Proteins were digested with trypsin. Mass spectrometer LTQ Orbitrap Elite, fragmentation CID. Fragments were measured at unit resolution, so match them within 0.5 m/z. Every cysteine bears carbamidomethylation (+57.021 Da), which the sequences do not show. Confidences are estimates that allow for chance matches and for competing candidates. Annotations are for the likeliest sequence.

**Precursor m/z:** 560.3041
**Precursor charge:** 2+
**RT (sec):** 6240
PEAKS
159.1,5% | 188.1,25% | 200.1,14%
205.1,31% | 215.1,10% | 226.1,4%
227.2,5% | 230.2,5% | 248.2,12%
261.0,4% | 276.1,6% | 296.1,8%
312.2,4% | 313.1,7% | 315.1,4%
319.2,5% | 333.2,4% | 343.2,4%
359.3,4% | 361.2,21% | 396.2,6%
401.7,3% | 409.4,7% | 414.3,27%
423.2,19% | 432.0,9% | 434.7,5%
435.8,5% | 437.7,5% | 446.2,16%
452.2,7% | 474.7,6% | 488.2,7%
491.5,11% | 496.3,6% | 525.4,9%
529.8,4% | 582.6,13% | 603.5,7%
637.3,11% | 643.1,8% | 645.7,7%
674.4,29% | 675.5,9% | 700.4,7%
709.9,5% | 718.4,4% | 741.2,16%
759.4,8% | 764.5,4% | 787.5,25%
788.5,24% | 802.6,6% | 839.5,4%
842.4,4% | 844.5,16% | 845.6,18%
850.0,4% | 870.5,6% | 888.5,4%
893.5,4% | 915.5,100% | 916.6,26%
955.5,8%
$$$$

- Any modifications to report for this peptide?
  None.

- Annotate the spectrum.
  159.1  imm(W)
188.1  y1-NH3
205.1  y1
276.1  y2
315.1  y3-H2O
333.2  y3
396.2  b3-H2O
414.3  b3
446.2  y4
674.4  b5
675.5  b5 isotope
787.5  b6
844.5  b7
915.5  b8
916.6  b8 isotope

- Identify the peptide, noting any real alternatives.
  LYHFLLGAW (secure, 99%)

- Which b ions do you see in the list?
  b3, b5, b6, b7 and b8.

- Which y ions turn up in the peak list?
  y1, y2, y3 and y4.